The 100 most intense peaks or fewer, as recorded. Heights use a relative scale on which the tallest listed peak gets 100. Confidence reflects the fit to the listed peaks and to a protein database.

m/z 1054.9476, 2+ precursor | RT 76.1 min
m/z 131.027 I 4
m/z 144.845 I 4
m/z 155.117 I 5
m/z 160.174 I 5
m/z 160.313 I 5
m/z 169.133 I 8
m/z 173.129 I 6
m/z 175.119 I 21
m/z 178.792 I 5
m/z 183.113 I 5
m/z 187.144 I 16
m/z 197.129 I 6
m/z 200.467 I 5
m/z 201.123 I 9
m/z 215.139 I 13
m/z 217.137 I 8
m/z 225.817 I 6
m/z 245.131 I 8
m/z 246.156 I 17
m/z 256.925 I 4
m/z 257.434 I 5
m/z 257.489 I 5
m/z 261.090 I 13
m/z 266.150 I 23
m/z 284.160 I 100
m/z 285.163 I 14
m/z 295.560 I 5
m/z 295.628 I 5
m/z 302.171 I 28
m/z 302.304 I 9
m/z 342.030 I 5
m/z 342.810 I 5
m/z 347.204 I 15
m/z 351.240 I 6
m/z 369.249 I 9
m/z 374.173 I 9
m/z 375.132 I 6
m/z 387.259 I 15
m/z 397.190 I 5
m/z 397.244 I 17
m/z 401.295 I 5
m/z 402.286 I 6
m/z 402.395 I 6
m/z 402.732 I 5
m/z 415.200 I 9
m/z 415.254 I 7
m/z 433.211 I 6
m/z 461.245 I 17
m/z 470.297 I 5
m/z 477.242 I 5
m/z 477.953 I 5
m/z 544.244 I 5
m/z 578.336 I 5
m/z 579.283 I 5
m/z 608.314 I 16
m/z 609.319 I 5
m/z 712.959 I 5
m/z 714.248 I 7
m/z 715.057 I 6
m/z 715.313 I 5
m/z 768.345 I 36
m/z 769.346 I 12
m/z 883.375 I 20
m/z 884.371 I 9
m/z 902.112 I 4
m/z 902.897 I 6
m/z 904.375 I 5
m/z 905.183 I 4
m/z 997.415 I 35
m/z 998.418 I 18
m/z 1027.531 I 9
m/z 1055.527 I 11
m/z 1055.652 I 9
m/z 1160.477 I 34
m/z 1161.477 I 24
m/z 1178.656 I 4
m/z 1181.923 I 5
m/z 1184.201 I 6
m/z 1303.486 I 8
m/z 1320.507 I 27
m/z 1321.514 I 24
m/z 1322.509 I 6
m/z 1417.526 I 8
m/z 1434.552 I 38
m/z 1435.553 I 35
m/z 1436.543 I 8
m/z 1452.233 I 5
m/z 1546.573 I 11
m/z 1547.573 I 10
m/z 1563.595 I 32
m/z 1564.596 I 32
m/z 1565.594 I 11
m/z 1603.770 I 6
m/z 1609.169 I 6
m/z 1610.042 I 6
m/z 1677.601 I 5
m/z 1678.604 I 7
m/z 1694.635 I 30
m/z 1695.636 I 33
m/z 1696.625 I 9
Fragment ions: {"175.119": "y1+", "246.156": "y2+", "347.204": "y3+", "461.245": "y4+", "608.314": "y5+", "768.345": "y6+", "883.375": "y7+", "997.415": "y8+", "1160.477": "y9+", "1320.507": "y10+", "1434.552": "y11+", "1563.595": "y12+", "1694.635": "y13+", "201.123": "b2+", "302.171": "b3+", "415.254": "b4+", "1303.486": "y10-NH3+", "1417.526": "y11-NH3+", "1546.573": "y12-NH3+", "1677.601": "y13-NH3+", "183.113": "b2-H2O+", "284.160": "b3-H2O+", "397.244": "b4-H2O+", "173.129": "a2+", "387.259": "a4+", "187.144": "internal TI-CO", "197.129": "internal TI-H2O", "215.139": "internal TI", "217.137": "internal IM-CO", "245.131": "internal IM", "261.090": "internal ME", "374.173": "internal IME", "375.132": "internal MEN", "433.211": "internal STIM", "285.163": "b3-H2O+ isotope", "609.319": "y5+ isotope", "769.346": "y6+ isotope", "884.371": "y7+ isotope", "998.418": "y8+ isotope", "1161.477": "y9+ isotope", "1321.514": "y10+ isotope", "1322.509": "y10+ 2nd isotope", "1435.553": "y11+ isotope", "1547.573": "y12-NH3+ isotope", "1564.596": "y12+ isotope", "1565.594": "y12+ 2nd isotope", "1678.604": "y13-NH3+ isotope", "1695.636": "y13+ isotope"}
Peptide: LSTIMENC[Carbamidomethyl]YNDC[Carbamidomethyl]FNTAR
Reliability: 0.99
Modified residues: carbamidomethylation on C8 and carbamidomethylation on C12; Formula: C86H133N25O31S3; Precursor error: +2.1 ppm; Share of listed intensity explained: 73%; Bond coverage: 15 of 16; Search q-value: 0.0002; Protein match: Glutamate dehydrogenase (gdhA, C6EVR5); Residues: 403-419; Organism: Phaffia rhodozyma; Measured neutral mass: 2107.881 Da; Order not fixed by the main ion series: L1-S2

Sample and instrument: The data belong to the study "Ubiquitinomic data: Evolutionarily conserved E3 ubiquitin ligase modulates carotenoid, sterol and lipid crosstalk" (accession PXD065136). Sample from Phaffia rhodozyma. Recorded for this sample: strain: CBS 6938; genotype: wild type; material: cells; time: 12 h culture; extract: K-ε-GG ubiquitin remnant peptide enrichment. Peptides were generated by digestion with trypsin. For these measurements the instrument was Q Exactive HF-X and fragmentation was done by HCD.